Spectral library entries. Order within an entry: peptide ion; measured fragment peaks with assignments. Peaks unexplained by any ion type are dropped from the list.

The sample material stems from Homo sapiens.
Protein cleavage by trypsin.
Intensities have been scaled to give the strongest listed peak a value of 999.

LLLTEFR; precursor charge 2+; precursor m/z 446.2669
> 778.445 <295> [y6]
> 665.362 <999> [y5]
> 552.277 <401> [y4]
> 451.231 <146> [y3]
> 322.190 <264> [y2]
Assignment confidence: almost certain